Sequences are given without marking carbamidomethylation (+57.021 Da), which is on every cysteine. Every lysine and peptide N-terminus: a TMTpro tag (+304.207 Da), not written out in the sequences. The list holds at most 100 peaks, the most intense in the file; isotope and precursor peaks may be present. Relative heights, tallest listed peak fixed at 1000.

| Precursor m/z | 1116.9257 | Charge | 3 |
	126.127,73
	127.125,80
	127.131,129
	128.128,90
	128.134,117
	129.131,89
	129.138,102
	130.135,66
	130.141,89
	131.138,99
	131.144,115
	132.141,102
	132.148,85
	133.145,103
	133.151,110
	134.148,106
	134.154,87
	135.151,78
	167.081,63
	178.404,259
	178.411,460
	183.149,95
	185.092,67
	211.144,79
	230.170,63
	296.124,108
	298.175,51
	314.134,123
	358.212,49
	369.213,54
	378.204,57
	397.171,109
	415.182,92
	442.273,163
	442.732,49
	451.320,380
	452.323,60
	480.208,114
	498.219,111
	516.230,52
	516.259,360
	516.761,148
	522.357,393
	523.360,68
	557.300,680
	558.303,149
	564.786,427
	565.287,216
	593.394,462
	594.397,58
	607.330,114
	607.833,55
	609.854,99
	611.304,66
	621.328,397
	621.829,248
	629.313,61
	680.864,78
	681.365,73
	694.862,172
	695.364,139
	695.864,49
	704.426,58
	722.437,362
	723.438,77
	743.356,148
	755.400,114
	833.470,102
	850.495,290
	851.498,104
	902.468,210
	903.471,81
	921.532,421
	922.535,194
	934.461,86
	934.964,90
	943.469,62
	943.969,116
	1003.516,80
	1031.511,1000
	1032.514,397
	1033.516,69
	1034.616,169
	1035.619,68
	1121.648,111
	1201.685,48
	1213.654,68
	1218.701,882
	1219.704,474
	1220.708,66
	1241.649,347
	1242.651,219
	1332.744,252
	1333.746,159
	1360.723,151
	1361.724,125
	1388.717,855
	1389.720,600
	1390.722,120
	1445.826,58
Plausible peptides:
  HDPTFEPLFPSETTLNPSLAQEAAK (very strong)
Modified residues: only the fixed ones
Formula: C139[13C]14H236N32[15N]4O47
Calculated monoisotopic mass: 3347.7535 Da
Precursor error: +0.5 ppm
Bond coverage: 19 of 24
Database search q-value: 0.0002
From protein: Sushi domain-containing protein 2 (SUSD2, Q9UGT4)
Protein positions: 657-681
Precursor neutral mass: 3347.755 Da
Identified fragments: 126.127 [tag reporter]; 127.125 [tag reporter]; 127.131 [tag reporter]; 128.128 [tag reporter]; 128.134 [tag reporter]; 129.131 [tag reporter]; 129.138 [tag reporter]; 130.135 [tag reporter]; 130.141 [tag reporter]; 131.138 [tag reporter]; 131.144 [tag reporter]; 132.141 [tag reporter]; 132.148 [tag reporter]; 133.145 [tag reporter]; 133.151 [tag reporter]; 134.148 [tag reporter]; 134.154 [tag reporter]; 135.151 [tag reporter]; 167.081 [internal-PS-H2O]; 183.149 [internal-PL-CO]; 185.092 [internal-PS]; 211.144 [internal-PL]; 296.124 [internal-DPT-H2O]; 298.175 [internal-PSL]; 314.134 [internal-DPT]; 358.212 [internal-PLF]; 369.213 [internal-PSLA]; 378.204 [b4++]; 415.182 [internal-PSET]; 442.273 [b1+]; 442.732 [b5-H2O++]; 451.320 [y1+]; 452.323 [y1+ 13C]; 516.230 [internal-PSETT]; 516.259 [b6++]; 516.761 [b6++ 13C]; 522.357 [y2+]; 523.360 [y2+ 13C]; 557.300 [b2+]; 558.303 [b2+ 13C]; 564.786 [b7++]; 565.287 [b7++ 13C]; 593.394 [y3+]; 594.397 [y3+ 13C]; 609.854 [y9++]; 621.328 [b8++]; 621.829 [b8++ 13C]; 629.313 [internal-PSETTL]; 694.862 [b9++]; 695.364 [b9++ 13C]; 695.864 [b9++ 13C2]; 704.426 [y4-H2O+]; 722.437 [y4+]; 723.438 [y4+ 13C]; 755.400 [b4+]; 833.470 [y5-NH3+]; 850.495 [y5+]; 851.498 [y5+ 13C]; 902.468 [b5+]; 903.471 [b5+ 13C]; 921.532 [y6+]; 922.535 [y6+ 13C]; 943.469 [b14-H2O++]; 943.969 [b14-H2O++ 13C]; 1003.516 [a6+]; 1031.511 [b6+]; 1032.514 [b6+ 13C]; 1033.516 [b6+ 13C2]; 1034.616 [y7+]; 1035.619 [y7+ 13C]; 1121.648 [y8+]; 1201.685 [y9-NH3+]; 1213.654 [a8+]; 1218.701 [y9+]; 1219.704 [y9+ 13C]; 1220.708 [y9+ 13C2]; 1241.649 [b8+]; 1242.651 [b8+ 13C]; 1332.744 [y10+]; 1333.746 [y10+ 13C]; 1360.723 [a9+]; 1361.724 [a9+ 13C]; 1388.717 [b9+]; 1389.720 [b9+ 13C]; 1390.722 [b9+ 13C2]; 1445.826 [y11+]

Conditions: The origin of the sample is Homo sapiens. Peptides were produced with trypsin as the protease. The measurements used Orbitrap Fusion Lumos as the mass spectrometer and HCD for fragmentation.